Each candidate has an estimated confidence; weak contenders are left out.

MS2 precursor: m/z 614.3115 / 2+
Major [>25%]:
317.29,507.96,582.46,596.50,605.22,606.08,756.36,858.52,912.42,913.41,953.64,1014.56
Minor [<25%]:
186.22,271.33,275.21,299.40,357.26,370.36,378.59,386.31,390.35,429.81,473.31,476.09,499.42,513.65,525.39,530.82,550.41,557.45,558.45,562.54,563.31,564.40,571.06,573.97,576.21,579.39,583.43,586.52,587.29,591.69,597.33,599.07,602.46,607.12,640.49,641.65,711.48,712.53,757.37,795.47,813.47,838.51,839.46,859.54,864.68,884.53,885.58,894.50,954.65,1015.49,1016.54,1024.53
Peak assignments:
ion	m/z
a2 or y2-H2O	186.22
b3	271.33
y3	275.21
b4	370.36
y4	390.35
y8++	429.81
y10++	507.96
y11++	557.45
precursor-H2O++	605.22
y6	640.49
y7	711.48
y7 isotope	712.53
b8	838.51
y8	858.52
y8 isotope	859.54
b9	953.64
b9 isotope	954.65
y10	1014.56
y10 isotope	1015.49
b10	1024.53
Peptide call: NVGVM[+15.9949]AHIDAGK
Confidence in the match: 99%
Modifications: oxidation on M5 | Formula: C51H86N16O17S | Calculated mass: 1226.6078 Da | Error: +0.6 ppm | Share of listed intensity explained: 33% | Cleavages seen: 9 of 11 | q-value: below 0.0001 | Precursor neutral mass: 1226.608 Da | Residues whose order the peaks leave open: H7-I8, G11-K12

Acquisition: Species listed for the study: Bathymodiolus thermophilus and Bathymodiolus azoricus. Experimental condition: material: gill tissue. Cleavage enzyme: trypsin. Fragment m/z values are accurate only to about 0.5.